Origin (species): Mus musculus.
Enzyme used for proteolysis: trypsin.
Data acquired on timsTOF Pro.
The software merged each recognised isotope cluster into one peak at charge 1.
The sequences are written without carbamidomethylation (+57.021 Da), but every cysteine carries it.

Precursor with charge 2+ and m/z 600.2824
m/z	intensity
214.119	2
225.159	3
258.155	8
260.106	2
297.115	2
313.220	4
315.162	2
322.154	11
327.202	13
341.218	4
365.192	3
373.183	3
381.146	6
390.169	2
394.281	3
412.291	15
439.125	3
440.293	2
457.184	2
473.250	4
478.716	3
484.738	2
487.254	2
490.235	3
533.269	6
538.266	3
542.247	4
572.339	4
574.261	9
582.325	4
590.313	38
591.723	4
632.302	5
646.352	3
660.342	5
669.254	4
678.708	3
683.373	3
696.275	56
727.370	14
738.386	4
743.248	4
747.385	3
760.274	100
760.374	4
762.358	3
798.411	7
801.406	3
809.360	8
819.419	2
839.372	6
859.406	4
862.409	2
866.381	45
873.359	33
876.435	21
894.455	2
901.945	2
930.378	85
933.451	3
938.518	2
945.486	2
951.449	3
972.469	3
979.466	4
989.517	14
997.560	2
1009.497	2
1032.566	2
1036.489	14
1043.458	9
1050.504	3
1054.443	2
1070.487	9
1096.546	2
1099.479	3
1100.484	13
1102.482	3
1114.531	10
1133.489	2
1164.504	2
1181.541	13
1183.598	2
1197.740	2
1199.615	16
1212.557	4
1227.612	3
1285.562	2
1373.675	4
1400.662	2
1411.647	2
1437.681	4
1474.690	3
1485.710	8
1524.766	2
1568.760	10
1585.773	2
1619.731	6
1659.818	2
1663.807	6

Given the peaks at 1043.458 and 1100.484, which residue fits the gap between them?
Observed difference: 57.026. Matching residue: glycine (G). Residue mass: 57.021.

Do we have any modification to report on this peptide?
Yes, oxidation on M9.

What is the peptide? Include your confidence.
{"VGLGICYDM[+15.9949]R": "99%"}

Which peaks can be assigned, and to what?
258.155 → y2-CH4SO
322.154 → y2
327.202 → b4
341.218 → internal-GLGI
373.183 → y3-CH4SO
439.125 → internal-CYD
457.184 → y7-NH3(2+)
696.275 → y5-CH4SO
743.248 → y5-NH3
760.274 → y5
809.360 → y6-CH4SO
866.381 → y7-CH4SO
873.359 → y6
930.378 → y7
979.466 → y8-CH4SO
1036.489 → y9-CH4SO
1043.458 → y8
1100.484 → y9

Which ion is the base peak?
It is y5 at m/z 760.274: the last 5 residues (CYDMR), charge 1+.

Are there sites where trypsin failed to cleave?
The peptide contains none.